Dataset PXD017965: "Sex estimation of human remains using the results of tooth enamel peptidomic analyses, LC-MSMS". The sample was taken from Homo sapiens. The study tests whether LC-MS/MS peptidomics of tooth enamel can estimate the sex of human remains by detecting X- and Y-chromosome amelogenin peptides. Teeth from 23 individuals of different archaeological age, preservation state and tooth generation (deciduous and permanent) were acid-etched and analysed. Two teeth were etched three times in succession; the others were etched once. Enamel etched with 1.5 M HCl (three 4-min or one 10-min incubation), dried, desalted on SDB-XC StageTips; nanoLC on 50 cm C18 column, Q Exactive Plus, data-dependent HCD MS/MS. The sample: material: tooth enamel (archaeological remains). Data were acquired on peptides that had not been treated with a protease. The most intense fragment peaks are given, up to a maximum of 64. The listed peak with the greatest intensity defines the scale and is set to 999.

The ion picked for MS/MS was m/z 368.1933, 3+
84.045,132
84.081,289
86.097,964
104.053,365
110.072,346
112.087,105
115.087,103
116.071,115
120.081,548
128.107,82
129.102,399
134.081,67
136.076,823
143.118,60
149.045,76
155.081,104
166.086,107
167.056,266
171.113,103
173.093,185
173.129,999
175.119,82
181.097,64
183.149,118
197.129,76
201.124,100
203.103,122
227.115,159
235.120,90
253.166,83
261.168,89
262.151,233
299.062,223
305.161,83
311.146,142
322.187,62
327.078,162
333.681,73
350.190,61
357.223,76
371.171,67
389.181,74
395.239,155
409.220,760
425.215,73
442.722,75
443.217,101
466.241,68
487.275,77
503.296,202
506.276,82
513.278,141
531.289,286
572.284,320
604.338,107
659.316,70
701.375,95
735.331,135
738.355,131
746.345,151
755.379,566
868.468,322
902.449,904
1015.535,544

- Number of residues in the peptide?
  Residue count: 9.

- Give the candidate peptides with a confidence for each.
  SIRSSYSRF (confidence 0.99)

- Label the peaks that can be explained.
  {"y1+": 166.086, "y2+": 322.187, "y3+": 409.220, "y4+": 572.284, "y5+": 659.316, "y6+": 746.345, "y7+": 902.449, "y8+": 1015.535, "b2+": 201.124, "b3+": 357.223, "b5+": 531.289, "y2-NH3+": 305.161, "y7-H2O++": 442.722, "y7-NH3++": 443.217, "b5-H2O+": 513.278, "a2+": 173.129, "a5+": 503.296, "L/I immonium": 86.097, "R-NH3 immonium": 112.087, "F immonium": 120.081, "Y immonium": 136.076}

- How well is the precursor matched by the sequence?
  The calculated m/z is 368.1928, so the error is +1.2 ppm.

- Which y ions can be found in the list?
  y1, y2, y3, y4, y5, y6, y7 and y8.

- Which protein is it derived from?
  Keratin, type I cytoskeletal 9 (KRT9, P35527), residues 27 to 35.

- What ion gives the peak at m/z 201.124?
  The ion b2+ accounts for m/z 201.124: the first 2 residues (SI), charge 1+.